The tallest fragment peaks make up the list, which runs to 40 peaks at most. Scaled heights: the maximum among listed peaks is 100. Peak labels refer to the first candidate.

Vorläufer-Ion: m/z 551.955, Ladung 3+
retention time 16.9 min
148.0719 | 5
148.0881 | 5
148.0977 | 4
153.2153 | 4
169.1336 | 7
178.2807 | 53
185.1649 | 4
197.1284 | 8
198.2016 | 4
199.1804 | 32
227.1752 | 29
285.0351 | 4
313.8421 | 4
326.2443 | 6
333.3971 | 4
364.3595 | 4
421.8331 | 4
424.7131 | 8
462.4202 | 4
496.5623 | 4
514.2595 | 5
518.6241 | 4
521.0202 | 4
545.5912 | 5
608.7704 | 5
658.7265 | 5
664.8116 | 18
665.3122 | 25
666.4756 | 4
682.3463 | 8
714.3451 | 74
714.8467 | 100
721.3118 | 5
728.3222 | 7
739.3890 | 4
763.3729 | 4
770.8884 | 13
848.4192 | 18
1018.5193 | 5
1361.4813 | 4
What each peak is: 848.4192 (y8); 424.7131 (y8^2); 664.8116 (y12^2); 714.3451 (y13^2 +V); 770.8884 (y14^2 +L); 514.2595 (y14^3); 227.1752 (b2 +IL); 326.2443 (b3 +V); 682.3463 (y13-CH4SO^2); 199.1804 (a2); 665.3122 (y12^2 M+1); 714.8467 (y13^2 M+1)
Candidate sequences:
1. ILVIDDHPAVM(+15.99)EGTK (confidence 90%)
Modifications: oxidation on M11
Monoisotopic mass: 1652.8444 Da
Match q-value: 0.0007
Protein: Transcriptional regulatory protein ComA (comA, P14204)
Location: 4-18
Observed mass: 1652.843 Da
Order not shown by the fragments: I4-H7, P8-K15

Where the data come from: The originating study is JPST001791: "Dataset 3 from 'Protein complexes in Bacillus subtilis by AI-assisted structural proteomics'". The sample was prepared from Bacillus subtilis subsp. subtilis str. 168. Protease: trypsin. Acquisition instrument: Orbitrap Fusion Lumos.